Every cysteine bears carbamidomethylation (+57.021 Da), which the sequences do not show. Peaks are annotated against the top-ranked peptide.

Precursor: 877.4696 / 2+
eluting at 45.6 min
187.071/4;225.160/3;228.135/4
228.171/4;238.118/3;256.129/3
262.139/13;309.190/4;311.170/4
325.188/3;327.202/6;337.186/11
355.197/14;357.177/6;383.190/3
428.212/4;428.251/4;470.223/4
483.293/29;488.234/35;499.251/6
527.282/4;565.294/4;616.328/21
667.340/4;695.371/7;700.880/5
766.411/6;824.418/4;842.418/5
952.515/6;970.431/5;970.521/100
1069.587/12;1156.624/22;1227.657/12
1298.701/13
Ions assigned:
- y2 +DK, 262.139
- y4 +PE, 488.234
- y5 +K, 616.328
- y9, 970.521
- y10 +V, 1069.587
- y11 +S, 1156.624
- y12 +A, 1227.657
- y13 +A, 1298.701
- b4, 327.202
- b6 +EA, 527.282
- y4-H2O, 470.223
- y9-H2O, 952.515
- b4-H2O, 309.190
- b8-H2O, 667.340
- b9-H2O, 766.411
- internal GE, 187.071
- internal GLG, 228.135
- internal VK, 228.171
- internal PGT-H2O, 238.118
- internal PGT, 256.129
- internal KPE-H2O, 337.186
- internal KPE, 355.197
- internal GLGE, 357.177
- internal PGTVK, 483.293
Putative peptide: VGLGEAASVPGTVKPEDK
Conf.: 0.99
Not ruled out: none found
Mods: none
Molecular formula: C76H128N20O27
Mass error: -0.6 ppm
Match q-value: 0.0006
Organism: Mus musculus
Stretches of unproven order: V1-G4, P10-V13, P15-E16, D17-K18

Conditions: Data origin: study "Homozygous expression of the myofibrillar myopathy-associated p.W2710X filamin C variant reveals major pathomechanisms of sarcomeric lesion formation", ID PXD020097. Material from Mus musculus was analysed. The sample: material: soleus muscle fiber sarcoplasm, laser-microdissected; extract: tryptic digest. Digestion was done with trypsin. The measurements were made on Q Exactive.